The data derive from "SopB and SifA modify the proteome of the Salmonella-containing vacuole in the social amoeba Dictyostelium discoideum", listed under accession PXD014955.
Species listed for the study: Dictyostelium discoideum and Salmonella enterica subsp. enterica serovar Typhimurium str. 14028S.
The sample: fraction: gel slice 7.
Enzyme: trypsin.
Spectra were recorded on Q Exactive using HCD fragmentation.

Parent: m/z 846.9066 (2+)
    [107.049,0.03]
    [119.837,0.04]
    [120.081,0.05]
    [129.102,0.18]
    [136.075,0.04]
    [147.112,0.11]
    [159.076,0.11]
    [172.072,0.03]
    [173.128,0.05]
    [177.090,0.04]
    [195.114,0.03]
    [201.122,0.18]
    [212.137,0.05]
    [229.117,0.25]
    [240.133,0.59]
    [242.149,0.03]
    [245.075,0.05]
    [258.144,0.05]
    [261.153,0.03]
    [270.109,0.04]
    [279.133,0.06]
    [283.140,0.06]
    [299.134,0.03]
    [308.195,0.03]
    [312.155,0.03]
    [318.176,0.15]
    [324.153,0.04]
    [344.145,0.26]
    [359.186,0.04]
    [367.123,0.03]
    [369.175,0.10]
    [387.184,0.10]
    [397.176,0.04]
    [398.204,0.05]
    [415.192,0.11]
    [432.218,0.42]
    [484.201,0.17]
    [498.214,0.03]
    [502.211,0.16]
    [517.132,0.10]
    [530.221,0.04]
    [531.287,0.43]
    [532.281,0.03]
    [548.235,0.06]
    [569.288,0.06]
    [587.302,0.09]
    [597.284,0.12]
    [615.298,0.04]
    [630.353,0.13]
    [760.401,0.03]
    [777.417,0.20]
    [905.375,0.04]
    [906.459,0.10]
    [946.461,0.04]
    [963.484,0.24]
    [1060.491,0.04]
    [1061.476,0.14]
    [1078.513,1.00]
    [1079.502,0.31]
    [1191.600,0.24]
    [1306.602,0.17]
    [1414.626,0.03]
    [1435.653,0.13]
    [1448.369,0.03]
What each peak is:
mz,ion
120.081,Imm-F
129.102,y1-H2O
147.112,y1
159.076,b2
172.072,internal NG
173.128,internal TV-CO
201.122,internal TV
229.117,internal VE
240.133,b3-H2O
245.075,internal ED
258.144,b3
261.153,y2
318.176,y3
344.145,internal VED
369.175,b4-H2O
387.184,b4
415.192,y4-NH3
432.218,y4
484.201,b5-H2O
502.211,b5
531.287,y5
587.302,y11-H2O++
597.284,b6-H2O
615.298,b6
630.353,y6
760.401,y7-NH3
777.417,y7
906.459,y8
946.461,y9-NH3
963.484,y9
1060.491,y10-H2O
1061.476,y10-NH3
1078.513,y10
1191.600,y11
1306.602,y12
1414.626,b14-H2O
1435.653,y13
Candidate sequences:
1. GTVEDIN(deam)GEFVVNGNK - confident
Mods: deamidation on N7 | Elemental formula: C72H113N19O28 | Calculated mass: 1691.8002 Da | Precursor error: -0.9 ppm | Intensity explained: 82% | Backbone bonds with an ion: 14 of 15 | Protein match: Glyceraldehyde-3-phosphate dehydrogenase (gpdA, Q94469)